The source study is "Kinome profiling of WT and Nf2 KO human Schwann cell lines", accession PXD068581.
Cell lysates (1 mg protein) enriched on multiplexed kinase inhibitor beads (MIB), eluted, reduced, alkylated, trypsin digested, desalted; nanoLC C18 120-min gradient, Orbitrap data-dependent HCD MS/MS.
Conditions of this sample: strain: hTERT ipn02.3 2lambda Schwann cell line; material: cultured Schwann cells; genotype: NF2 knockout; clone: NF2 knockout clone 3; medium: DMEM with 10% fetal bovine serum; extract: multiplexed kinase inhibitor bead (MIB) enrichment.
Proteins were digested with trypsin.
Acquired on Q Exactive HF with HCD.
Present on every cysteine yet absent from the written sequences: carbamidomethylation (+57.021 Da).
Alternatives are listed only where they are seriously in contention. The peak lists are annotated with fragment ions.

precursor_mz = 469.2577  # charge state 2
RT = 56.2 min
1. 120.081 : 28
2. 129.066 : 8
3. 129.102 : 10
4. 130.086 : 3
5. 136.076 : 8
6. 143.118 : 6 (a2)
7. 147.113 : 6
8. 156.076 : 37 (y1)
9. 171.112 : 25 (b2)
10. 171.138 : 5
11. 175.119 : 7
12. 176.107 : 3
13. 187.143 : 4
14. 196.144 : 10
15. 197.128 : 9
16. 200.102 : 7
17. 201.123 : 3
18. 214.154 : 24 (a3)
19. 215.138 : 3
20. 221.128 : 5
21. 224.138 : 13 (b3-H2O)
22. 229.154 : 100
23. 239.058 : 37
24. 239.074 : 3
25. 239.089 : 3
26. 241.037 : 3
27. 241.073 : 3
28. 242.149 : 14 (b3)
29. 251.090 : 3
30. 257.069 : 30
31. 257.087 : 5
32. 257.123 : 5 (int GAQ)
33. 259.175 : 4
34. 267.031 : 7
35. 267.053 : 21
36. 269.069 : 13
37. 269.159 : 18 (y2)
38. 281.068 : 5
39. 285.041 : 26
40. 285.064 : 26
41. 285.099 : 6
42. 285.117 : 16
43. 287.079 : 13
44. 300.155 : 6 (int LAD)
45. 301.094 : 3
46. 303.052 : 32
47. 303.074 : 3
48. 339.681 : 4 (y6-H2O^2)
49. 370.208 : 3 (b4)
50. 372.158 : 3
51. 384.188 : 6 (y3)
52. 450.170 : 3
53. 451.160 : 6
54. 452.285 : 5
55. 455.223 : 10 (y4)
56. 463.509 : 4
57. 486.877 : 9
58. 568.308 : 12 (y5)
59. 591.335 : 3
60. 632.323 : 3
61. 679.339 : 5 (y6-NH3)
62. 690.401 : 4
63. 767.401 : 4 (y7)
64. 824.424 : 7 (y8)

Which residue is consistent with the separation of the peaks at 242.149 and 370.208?
It works out to 128.059, which fits glutamine (Q) (residue mass 128.059).

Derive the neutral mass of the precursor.
936.501 Da, obtained as 2 × (m/z − 1.00728).

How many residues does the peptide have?
Its length is 9 residues.

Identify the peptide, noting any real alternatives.
LGAQLADLH
Assignment confidence: very high, 99%